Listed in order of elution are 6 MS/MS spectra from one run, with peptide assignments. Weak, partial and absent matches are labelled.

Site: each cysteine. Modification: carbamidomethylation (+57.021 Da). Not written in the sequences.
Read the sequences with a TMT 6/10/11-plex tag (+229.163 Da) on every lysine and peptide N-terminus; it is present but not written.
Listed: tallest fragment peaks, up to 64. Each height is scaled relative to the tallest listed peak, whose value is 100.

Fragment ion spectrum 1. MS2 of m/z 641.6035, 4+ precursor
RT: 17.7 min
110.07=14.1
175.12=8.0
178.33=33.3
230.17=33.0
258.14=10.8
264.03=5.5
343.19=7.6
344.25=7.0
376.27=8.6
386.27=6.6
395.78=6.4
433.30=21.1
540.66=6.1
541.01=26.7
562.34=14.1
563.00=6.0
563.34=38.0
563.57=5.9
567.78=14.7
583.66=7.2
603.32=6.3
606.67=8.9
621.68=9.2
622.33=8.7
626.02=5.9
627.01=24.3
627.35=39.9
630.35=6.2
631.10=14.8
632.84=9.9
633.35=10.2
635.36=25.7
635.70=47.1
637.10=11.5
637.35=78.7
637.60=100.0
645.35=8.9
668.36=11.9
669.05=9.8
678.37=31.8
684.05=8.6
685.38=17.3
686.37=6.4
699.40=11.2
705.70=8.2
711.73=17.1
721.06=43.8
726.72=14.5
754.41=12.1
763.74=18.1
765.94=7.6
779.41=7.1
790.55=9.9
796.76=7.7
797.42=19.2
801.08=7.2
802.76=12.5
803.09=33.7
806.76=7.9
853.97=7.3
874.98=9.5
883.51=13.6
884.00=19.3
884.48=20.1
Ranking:
  RPSDSSRPKEHEHEGK (0.75)
Annotation:
mz,ion
110.07,immonium H
230.17,whole tag
343.19,b4++
376.27,y1+
386.27,b1+
433.30,y2+
562.34,y3+
622.33,b12+++
627.01,y12+++
627.35,y12+++ iso1
637.10,precursor-H2O++++
637.35,precursor-NH3++++
637.60,precursor-NH3++++ iso1
668.36,b4-NH3+
685.38,b4+
699.40,y4+
726.72,y15+++
754.41,b5-H2O+

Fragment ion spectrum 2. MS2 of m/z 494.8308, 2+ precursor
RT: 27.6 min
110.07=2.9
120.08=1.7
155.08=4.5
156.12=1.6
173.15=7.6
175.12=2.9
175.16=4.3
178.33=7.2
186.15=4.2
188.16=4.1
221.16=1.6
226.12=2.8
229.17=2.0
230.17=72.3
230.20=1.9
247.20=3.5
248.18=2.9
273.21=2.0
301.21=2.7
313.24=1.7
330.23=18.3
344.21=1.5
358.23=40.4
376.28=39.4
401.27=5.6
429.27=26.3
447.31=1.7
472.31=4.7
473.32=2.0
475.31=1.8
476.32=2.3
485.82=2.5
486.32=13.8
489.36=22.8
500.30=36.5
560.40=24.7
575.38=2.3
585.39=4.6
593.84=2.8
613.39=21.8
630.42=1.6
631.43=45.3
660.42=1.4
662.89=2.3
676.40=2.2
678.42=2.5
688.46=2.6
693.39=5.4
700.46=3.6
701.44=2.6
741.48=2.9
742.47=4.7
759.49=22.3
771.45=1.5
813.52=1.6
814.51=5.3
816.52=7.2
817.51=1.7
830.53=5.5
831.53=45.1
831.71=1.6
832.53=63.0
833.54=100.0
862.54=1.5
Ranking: no peptide assigned

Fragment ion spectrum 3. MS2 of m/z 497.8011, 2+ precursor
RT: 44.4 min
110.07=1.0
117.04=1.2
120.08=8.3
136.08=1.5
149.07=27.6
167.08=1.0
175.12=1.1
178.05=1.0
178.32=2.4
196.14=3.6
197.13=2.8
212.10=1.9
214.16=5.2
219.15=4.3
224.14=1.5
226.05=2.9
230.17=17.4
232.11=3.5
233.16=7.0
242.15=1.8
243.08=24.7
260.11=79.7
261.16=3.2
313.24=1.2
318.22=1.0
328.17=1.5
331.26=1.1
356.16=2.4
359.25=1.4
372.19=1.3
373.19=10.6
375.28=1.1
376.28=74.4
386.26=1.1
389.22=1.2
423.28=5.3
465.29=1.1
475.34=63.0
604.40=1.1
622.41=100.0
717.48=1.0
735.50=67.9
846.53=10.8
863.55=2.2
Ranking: none found

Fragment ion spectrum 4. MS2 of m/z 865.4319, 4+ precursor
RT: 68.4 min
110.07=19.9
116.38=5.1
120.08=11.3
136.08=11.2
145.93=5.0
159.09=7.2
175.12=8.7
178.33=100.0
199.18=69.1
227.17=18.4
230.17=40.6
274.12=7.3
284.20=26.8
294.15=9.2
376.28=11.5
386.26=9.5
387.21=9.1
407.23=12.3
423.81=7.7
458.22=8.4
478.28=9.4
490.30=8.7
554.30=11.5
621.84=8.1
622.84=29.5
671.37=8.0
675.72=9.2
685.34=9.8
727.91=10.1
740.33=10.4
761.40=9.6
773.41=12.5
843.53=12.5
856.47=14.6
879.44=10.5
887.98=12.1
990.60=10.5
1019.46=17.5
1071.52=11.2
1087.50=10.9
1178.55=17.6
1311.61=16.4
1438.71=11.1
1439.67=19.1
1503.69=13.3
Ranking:
  SNNVEMDWVLKHTGPNSPDTANDGFVR (0.90)
Mass error: -3.0 ppm
Annotation:
mz,ion
110.07,immonium H
120.08,immonium F
159.09,immonium W
175.12,y1+
230.17,whole tag
478.28,y4+
773.41,b5+
879.44,y8+
887.98,b11++
1019.46,b7+
1178.55,y11+

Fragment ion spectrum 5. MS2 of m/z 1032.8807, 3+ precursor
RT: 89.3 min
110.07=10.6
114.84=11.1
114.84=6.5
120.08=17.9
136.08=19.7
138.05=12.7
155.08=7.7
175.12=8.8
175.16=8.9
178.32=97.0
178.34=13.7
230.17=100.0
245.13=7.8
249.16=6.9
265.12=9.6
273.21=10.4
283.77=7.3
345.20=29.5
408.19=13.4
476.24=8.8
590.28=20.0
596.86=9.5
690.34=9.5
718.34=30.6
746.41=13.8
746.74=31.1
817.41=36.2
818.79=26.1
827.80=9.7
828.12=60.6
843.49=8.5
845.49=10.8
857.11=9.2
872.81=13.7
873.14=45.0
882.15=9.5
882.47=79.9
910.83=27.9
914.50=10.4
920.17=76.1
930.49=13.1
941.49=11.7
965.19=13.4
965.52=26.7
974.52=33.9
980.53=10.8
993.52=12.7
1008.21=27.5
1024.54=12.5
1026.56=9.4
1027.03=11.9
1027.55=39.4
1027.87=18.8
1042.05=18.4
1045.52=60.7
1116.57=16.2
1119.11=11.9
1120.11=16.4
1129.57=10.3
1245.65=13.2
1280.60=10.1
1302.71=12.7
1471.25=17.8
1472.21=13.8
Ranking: unknown

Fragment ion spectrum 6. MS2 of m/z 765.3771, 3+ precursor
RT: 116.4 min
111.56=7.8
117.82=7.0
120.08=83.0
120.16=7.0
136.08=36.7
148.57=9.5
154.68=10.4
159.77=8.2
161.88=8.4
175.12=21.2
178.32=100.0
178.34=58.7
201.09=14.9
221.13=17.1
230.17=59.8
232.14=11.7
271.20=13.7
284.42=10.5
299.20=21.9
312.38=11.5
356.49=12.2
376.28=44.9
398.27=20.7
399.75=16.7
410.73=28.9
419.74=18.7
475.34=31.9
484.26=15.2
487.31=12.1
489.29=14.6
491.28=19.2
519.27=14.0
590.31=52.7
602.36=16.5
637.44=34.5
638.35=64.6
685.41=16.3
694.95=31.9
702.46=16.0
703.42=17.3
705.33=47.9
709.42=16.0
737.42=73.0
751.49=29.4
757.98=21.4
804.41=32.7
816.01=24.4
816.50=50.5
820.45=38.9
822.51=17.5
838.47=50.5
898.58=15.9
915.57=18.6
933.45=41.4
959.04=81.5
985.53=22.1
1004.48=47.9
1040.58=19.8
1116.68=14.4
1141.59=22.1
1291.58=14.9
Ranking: unidentified

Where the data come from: Organism(s): Homo sapiens. Sample details: material: cultured cells. The enzyme used for digestion was trypsin. The instrument was Orbitrap Fusion Lumos, and the fragmentation method was HCD.